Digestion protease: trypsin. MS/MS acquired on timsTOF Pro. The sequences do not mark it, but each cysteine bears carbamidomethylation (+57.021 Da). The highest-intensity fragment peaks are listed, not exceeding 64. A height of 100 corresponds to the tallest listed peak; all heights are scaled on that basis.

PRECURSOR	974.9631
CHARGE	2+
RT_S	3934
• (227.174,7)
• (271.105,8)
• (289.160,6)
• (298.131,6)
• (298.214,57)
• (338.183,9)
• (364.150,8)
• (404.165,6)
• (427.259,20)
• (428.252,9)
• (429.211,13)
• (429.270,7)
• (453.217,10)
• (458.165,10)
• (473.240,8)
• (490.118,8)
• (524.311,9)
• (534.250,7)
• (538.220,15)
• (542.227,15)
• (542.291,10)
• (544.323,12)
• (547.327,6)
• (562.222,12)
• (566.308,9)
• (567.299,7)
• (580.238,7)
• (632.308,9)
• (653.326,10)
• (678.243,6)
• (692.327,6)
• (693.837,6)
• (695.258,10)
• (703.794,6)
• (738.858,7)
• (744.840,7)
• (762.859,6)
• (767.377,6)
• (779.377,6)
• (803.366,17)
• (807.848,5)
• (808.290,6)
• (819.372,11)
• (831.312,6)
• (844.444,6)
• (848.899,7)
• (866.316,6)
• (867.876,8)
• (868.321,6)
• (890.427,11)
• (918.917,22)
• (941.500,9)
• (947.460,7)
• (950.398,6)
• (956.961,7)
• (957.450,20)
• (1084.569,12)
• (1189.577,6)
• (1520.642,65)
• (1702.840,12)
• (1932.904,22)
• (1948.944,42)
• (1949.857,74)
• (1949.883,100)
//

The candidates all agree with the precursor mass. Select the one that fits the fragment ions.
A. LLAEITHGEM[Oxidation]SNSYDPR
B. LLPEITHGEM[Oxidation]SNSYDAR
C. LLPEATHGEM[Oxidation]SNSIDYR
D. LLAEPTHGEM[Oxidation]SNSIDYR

LLAEPTHGEM[Oxidation]SNSIDYR (D).

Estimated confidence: confident
Fragment assignments:
298.214: b3
427.259: b4
653.326: y5
453.217: y3
338.183: y2
566.308: y4
524.311: b5
227.174: b2
692.327: b13²⁺
767.377: y6